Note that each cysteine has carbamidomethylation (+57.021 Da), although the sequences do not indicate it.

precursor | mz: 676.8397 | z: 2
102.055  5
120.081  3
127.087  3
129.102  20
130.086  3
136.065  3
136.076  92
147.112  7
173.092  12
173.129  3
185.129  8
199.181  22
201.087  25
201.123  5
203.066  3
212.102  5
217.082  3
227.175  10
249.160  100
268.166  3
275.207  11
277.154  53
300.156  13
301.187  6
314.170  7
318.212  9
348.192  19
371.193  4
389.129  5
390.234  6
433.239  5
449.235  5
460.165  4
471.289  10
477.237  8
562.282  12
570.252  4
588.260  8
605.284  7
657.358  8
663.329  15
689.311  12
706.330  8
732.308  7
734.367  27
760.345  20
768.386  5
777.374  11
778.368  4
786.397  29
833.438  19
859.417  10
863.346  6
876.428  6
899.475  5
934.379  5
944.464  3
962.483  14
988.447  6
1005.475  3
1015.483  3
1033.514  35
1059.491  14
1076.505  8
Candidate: YLAEVATGDDK(carb)K
Conf.: high
PTMs: carbamylation on K11 | Bond coverage: 9 of 11 | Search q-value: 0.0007 | Order not shown by the fragments: Y1-L2, G8-D9
Peaks accounted for:
147.112 y1
318.212 y2
433.239 y3
605.284 y5
706.330 y6
777.374 y7
876.428 y8
1005.475 y9
1076.505 y10
277.154 b2
348.192 b3
477.237 b4
129.102 y1-18
130.086 y1-17
301.187 y2-17
588.260 y5-17
689.311 y6-17
760.345 y7-17
859.417 y8-17
988.447 y9-17
1059.491 y10-17
249.160 a2
449.235 a4
173.092 AT internal
185.129 LA internal
201.087 AE internal
300.156 AEV internal
314.170 LAE internal
371.193 AEVA internal
389.129 TGDD internal
102.055 E immonium
136.076 Y immonium

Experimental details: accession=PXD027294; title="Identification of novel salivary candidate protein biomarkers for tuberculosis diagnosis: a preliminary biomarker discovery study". Sample: Homo sapiens. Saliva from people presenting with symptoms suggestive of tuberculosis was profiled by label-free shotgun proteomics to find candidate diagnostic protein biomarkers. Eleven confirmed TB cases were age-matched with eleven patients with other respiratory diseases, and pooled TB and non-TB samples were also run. Salivary proteins methanol/chloroform precipitated, FASP trypsin digestion, C18 desalting; nanoLC C18 (60 min 6-40% acetonitrile gradient) on Q Exactive Orbitrap, top-10 data-dependent acquisition, positive mode. Enzymatic digestion was performed using trypsin. MS instrument: Q Exactive | fragmentation: HCD.